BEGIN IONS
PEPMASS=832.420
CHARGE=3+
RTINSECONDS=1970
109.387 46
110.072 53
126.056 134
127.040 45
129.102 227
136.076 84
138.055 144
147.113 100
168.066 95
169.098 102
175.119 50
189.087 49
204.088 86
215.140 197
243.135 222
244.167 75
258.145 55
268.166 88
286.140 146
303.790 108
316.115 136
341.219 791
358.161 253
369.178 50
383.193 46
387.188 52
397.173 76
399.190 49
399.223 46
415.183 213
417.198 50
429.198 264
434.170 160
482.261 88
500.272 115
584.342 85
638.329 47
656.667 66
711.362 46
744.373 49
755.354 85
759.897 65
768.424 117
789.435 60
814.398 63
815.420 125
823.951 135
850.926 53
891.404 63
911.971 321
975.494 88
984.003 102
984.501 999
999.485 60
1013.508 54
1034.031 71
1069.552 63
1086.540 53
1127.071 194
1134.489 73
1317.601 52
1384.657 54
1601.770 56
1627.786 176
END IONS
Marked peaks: 147.11 (y1 +K), 244.17 (y2 +P), 341.22 (y3 +P), 584.34 (y6 +GSV), 1601.77 (y15), 850.93 (y16++ +V), 984.50 (y19++ +PAV), 1034.03 (y20++ +V), 1069.55 (y21++ +A), 1127.07 (y22++ +D), 243.14 (b2 +IE), 358.16 (b3 +D), 429.20 (b4 +A), 129.10 (y1-H2O), 975.49 (y19-H2O++), 215.14 (a2), 169.10 (PA internal), 258.15 (KE internal), 268.17 (AVP internal), 286.14 (DAV internal), 316.12 (EDA internal), 369.18 (KEE-H2O internal), 383.19 (DAVP internal), 387.19 (KEE internal), 415.18 (EDAV internal), 482.26 (PAVVD internal)
Proposed peptides:
- IEDAVPAVVDGESKKEEN(+0.98)GSVPPK (likely)

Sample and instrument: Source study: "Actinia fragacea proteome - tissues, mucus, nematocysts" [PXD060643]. The origin of the sample is Actinia fragacea. Sample conditions: extract: SDT buffer protein extract, trypsin digest. Enzyme used for proteolysis: trypsin. Fragmentation: HCD; instrument: Q Exactive HF.